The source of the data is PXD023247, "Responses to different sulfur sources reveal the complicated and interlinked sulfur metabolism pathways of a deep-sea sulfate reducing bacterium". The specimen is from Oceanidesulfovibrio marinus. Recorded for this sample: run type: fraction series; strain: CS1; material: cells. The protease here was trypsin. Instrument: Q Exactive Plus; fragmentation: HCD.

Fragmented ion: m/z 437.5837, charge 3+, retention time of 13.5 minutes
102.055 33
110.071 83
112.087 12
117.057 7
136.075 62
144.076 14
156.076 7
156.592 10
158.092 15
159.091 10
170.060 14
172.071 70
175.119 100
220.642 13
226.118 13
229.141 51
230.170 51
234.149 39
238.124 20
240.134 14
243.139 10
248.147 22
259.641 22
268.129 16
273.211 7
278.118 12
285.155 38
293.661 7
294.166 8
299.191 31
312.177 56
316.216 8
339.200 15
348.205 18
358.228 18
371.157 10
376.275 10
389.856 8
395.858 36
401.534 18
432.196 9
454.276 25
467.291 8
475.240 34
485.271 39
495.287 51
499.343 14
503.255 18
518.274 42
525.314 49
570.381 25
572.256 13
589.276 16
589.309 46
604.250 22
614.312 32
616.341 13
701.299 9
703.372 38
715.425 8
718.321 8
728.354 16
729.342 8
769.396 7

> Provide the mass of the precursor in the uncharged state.
The m/z less the proton mass (1.00728), all multiplied by 3, is 1309.729 Da.

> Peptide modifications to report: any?
Yes. Modification(s): a TMT 6/10/11-plex tag on the N-terminus.

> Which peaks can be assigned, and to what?
y(1) +R at 175.119, y(4) +AQE at 503.255, y(5) +L at 616.341, y(6) +S at 703.372, b(1) +(tmt)-Q at 358.228, b(2) +H at 495.287, b(2) 2+ at 248.147, b(4) 2+ +LS at 348.205, y(1)-NH3 at 158.092, b(4)-H2O 2+ at 339.200, a(2) at 467.291, imm(E) at 102.055, imm(H) at 110.071, imm(R-NH3) at 112.087, whole tag at 230.170

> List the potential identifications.
(tmt)-QHLSLAQER (very high, 99%)

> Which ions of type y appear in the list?
y1, y4, y5 and y6.